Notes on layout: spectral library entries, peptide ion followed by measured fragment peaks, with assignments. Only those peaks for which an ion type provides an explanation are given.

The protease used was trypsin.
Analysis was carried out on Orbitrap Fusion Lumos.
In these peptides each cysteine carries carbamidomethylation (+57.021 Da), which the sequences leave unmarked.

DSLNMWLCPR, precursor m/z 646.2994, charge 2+
159.091; 4 <Imm-W>
175.071; 12 <a2>
175.119; 9 <y1>
185.055; 3 <b2-H2O>
203.066; 12 <b2>
218.095; 4 <internal-NM-CO>
228.134; 14 <internal-LN>
246.090; 5 <internal-NM>
255.144; 10 <y2-NH3>
272.171; 30 <y2>
298.140; 25 <b3-H2O>
316.148; 6 <b3>
413.170; 3 <b4-NH3>
415.179; 7 <y3-NH3>
430.194; 12 <b4>
432.203; 44 <y3>
545.286; 65 <y4>
561.232; 8 <b5>
731.365; 100 <y5>
862.404; 59 <y6>
959.418; 12 <y7-NH3>
976.447; 76 <y7>
1072.499; 5 <y8-NH3>
1089.529; 8 <y8>
Assignment confidence: 0.99

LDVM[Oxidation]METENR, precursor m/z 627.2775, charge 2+
175.119; 7 <y1>
201.123; 12 <a2>
229.118; 28 <b2>
247.111; 12 <internal-VM[Oxidation]>
272.135; 3 <y2-NH3>
279.082; 4 <internal-M[Oxidation]M>
289.161; 18 <y2>
310.176; 5 <b3-H2O>
328.186; 16 <b3>
362.137; 8 <internal-DVM[Oxidation]>
418.204; 8 <y3>
475.223; 9 <b4>
519.251; 32 <y4>
595.277; 10 <precursor-CH4SO 2+>
630.279; 9 <y5-H2O>
648.293; 45 <y5>
779.334; 100 <y6>
862.370; 56 <y7-CH4SO>
926.367; 53 <y7>
961.438; 32 <y8-CH4SO>
1025.436; 10 <y8>
1076.464; 22 <y9-CH4SO>
1140.468; 12 <y9>
Assignment confidence: 0.99